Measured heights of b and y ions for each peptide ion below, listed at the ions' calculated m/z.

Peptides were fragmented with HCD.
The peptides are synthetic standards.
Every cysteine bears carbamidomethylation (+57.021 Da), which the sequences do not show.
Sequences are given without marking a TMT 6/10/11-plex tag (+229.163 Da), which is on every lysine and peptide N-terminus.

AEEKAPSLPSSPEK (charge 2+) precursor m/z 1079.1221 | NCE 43
301.207	26	b1
376.276	85	y1
430.250	48	b2
505.318	10	y2
559.292	48	b3
585.832	3	y9^2
586.340	18	b7^2
602.371	100	y3
642.882	7	b8^2
689.403	34	y4
776.435	9	y5
873.488	68	y6
916.550	79	b4
986.572	12	y7
987.588	47	b5
1073.604	5	y8
1084.640	3	b6
1170.657	15	y9
1171.672	18	b7
1241.694	4	y10
1284.756	8	b8

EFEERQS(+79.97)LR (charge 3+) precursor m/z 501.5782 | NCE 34
175.119	72	y1
288.203	55	y2
359.213	38	b1
370.184	2	y5^2
434.705	6	y6^2
460.737	38	b5^2
506.281	48	b2
524.767	21	b6^2
635.324	100	b3
764.366	16	b4

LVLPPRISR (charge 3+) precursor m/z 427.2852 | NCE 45
175.119	36	y1
262.151	8	y2
314.698	4	y5^2
343.254	100	b1
363.224	14	y6^2
375.235	12	y3
419.767	2	y7^2
442.323	76	b2
453.310	2	b6^2
469.301	2	y8^2
555.407	19	b3
628.389	3	y5
725.442	6	y6
838.526	1	y7
937.594	1	y8